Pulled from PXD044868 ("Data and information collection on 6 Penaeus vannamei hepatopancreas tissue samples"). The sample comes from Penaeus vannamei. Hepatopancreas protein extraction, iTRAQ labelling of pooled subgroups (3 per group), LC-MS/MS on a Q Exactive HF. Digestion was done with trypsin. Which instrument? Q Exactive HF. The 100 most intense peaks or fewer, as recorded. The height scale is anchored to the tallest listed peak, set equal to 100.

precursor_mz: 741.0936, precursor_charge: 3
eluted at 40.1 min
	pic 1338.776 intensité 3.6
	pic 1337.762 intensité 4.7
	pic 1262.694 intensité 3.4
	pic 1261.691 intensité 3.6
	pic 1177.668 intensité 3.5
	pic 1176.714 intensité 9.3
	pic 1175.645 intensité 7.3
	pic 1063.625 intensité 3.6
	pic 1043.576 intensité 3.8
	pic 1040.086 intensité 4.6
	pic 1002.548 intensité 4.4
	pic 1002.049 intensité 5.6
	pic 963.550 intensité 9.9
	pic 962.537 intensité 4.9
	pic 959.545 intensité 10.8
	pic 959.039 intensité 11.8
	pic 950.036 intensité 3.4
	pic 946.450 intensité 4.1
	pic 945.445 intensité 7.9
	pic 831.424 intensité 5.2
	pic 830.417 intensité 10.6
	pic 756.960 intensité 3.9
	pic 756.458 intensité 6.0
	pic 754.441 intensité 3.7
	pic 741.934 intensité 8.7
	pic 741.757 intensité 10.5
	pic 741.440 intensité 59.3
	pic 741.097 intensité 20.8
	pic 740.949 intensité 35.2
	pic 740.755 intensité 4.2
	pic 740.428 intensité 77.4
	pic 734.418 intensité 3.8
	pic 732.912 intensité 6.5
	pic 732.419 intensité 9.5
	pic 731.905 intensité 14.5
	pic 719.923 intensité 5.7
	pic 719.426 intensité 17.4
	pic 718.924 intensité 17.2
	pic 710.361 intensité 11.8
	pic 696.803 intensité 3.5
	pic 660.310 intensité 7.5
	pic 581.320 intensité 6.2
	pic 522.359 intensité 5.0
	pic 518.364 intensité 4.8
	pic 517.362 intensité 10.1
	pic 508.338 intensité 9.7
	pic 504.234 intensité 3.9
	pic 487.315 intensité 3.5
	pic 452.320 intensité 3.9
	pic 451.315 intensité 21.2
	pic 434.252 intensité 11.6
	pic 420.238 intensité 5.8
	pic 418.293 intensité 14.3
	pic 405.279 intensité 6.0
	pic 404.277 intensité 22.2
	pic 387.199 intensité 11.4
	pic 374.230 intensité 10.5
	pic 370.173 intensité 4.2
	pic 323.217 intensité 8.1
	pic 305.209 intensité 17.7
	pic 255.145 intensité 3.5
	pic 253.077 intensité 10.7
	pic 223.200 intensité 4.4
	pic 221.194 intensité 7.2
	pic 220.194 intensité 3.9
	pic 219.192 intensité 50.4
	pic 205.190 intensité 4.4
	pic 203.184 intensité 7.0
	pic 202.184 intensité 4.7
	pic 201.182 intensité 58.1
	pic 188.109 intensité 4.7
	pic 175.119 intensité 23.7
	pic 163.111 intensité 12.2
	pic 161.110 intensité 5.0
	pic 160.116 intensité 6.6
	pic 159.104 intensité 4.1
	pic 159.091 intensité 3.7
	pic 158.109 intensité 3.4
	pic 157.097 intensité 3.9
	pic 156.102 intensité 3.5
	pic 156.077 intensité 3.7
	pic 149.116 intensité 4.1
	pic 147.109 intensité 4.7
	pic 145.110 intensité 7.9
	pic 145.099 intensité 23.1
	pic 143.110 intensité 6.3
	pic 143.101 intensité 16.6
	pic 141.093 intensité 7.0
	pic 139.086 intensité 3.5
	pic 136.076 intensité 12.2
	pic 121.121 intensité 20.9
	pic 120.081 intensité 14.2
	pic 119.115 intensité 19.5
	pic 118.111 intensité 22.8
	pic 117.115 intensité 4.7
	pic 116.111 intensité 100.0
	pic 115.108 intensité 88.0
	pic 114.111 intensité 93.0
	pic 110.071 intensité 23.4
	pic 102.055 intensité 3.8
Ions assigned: 451.315 (y1), 522.359 (y2), 754.441 (y4), 756.458 (y8++), 434.252 (b1), 581.320 (b2), 710.361 (b3), 734.418 (b7++), 102.055 (imm E), 305.209 (tag ion), 114.111 (reporter), 115.108 (reporter), 116.111 (reporter), 117.115 (reporter), 118.111 (reporter), 119.115 (reporter), 121.121 (reporter), 452.320 (y1 13C), 756.960 (y8++ 13C)
Call: (+304.21)-EFEPLK(+304.21)DMTAK(+304.21)
Certainty: 90%
Modifications: an iTRAQ 8-plex tag on the N-terminus, an iTRAQ 8-plex tag on K6 and an iTRAQ 8-plex tag on K11
Molecular formula: C79[13C]21H165N22[15N]3O28S
Theoretical neutral mass: 2220.2592 Da
Bond coverage: 6 of 10
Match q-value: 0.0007
Precursor neutral mass: 2220.259 Da